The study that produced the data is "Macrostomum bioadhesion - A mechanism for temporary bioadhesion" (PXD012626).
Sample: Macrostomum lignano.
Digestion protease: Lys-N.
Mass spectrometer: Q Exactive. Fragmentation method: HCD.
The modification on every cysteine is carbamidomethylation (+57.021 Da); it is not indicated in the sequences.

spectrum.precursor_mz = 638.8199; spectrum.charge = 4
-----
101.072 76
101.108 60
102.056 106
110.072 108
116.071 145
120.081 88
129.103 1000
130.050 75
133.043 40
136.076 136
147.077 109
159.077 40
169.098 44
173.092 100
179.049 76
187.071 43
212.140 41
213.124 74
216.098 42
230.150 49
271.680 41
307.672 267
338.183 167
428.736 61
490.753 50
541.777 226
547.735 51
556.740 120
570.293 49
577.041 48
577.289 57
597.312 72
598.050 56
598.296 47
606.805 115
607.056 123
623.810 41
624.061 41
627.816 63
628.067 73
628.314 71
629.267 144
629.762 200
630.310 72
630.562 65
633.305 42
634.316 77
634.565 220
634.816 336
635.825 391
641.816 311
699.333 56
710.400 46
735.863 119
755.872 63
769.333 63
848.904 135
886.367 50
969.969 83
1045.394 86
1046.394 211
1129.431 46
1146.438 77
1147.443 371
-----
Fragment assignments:
y1 +Q	147.08
y8^2	541.78
y10^2 +AE	641.82
y11^2 +D	699.33
y12^2 +L	755.87
y14^2 +GE	848.90
y16^2 +LE	969.97
b5^2	307.67
b7^2 +LE	428.74
b11^2	635.83
b13^2 +AE	735.86
y1-NH3	130.05
y10-NH3^2	633.31
b5-NH3	597.31
b6-NH3	710.40
prec-H2O^4	634.32
prec-NH3^4	634.57
imm. Q	101.07
imm. E	102.06
imm. H	110.07
prec-NH3^4 iso1	634.82
Assignment: SRVRDLEGELDAEQRRHQETQ [0.90]
Modified residues: none
Chemical formula: C102H170N38O39
Precursor error: +0.7 ppm
Specificity: one end was not made by the enzyme
Stretches of unproven order: S1-D5, L6-E7, G8-E9, A12-E13, Q14-T20